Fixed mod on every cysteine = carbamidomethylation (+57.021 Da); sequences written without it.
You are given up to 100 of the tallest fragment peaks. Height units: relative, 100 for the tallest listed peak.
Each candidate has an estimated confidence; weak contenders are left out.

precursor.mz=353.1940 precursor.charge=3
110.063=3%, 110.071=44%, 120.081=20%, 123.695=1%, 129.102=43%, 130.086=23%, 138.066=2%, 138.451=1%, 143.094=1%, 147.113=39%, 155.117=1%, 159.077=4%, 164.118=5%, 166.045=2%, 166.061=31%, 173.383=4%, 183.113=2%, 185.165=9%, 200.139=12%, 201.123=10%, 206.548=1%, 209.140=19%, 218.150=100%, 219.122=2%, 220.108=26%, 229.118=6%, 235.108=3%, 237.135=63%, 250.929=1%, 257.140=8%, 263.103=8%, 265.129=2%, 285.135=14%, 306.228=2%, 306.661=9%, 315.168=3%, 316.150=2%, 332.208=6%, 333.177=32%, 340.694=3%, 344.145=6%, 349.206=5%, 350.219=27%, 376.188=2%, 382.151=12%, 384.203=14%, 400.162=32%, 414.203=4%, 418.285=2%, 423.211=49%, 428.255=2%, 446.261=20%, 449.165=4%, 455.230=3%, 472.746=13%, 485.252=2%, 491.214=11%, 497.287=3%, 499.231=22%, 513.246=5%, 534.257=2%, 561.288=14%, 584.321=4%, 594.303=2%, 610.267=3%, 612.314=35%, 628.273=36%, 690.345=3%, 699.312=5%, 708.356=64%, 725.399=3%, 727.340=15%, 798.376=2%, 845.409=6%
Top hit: LVHFDIDAK
Confidence: confident
Modified residues: none
Monoisotopic mass: 1056.5604 Da
Precursor mass error: -0.2 ppm
Matched intensity: 81%
Cleavages seen: 8 of 8
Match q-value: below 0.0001
From protein: Trehalose import ATP-binding protein SugC (sugC2, A0A0D8FRC8)
Residues: 312-320
Neutral mass: 1056.560 Da
Peak identities:
147.113: y1
218.150: y2
333.177: y3
446.261: y4
561.288: y5
708.356: y6
845.409: y7
423.211: y7²⁺
472.746: y8²⁺
350.219: b3
497.287: b4
612.314: b5
306.661: b5²⁺
725.399: b6
129.102: y1-H2O
130.086: y1-NH3
200.139: y2-H2O
201.123: y2-NH3
315.168: y3-H2O
316.150: y3-NH3
428.255: y4-H2O
690.345: y6-H2O
414.203: y7-H2O²⁺
332.208: b3-H2O
594.303: b5-H2O
185.165: a2
584.321: a5
209.140: internal VH-CO
229.118: internal DI
235.108: internal FD-CO
237.135: internal VH
257.140: internal HF-CO
263.103: internal FD
285.135: internal HF
344.145: internal DID
376.188: internal FDI
384.203: internal VHF
400.162: internal HFD
491.214: internal FDID
499.231: internal VHFD
513.246: internal HFDI
110.071: H immonium
120.081: F immonium

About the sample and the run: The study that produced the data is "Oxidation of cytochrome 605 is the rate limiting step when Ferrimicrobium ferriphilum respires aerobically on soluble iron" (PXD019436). Organism: Ferrimicrobium acidiphilum DSM 19497. Recorded for this sample: strain: DSM 19497; material: cells. The digesting enzyme was trypsin. Acquired on Orbitrap Fusion with HCD.